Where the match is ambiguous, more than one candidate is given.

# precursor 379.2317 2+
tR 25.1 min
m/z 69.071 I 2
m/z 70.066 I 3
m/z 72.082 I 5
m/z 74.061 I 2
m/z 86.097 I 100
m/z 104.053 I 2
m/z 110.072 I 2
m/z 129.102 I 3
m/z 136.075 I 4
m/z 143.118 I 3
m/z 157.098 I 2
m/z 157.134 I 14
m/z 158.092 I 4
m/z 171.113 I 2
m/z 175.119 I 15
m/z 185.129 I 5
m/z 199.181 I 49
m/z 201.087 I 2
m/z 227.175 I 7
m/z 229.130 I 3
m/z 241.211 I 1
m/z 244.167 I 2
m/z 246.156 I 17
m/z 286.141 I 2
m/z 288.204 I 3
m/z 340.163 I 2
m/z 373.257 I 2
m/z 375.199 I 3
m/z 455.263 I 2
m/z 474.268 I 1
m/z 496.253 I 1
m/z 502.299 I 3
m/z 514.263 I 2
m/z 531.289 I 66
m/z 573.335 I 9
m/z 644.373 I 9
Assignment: IIGVEAR 99%
Elemental formula: C33H60N10O10; Calculated monoisotopic mass: 756.4494 Da; Intensity explained: 84%; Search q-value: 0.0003; Residues the ladder does not order: none
Matched peaks: 72.082 -> V immonium | 86.097 -> L/I immonium | 129.102 -> internal GV-CO | 143.118 -> internal IG-CO | 157.098 -> internal GV | 158.092 -> y1-NH3+ | 171.113 -> internal IG | 175.119 -> y1+ | 199.181 -> a2+ | 201.087 -> internal EA | 227.175 -> b2+ | 229.130 -> y2-NH3+ | 246.156 -> y2+ | 286.141 -> internal GVE | 375.199 -> y3+ | 474.268 -> y4+ | 514.263 -> y5-NH3+ | 531.289 -> y5+ | 644.373 -> y6+

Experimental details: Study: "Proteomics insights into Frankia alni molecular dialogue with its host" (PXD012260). In terms of species, the sample is from Frankia alni ACN14a. Digestion enzyme: trypsin. The measurements were made on Q Exactive.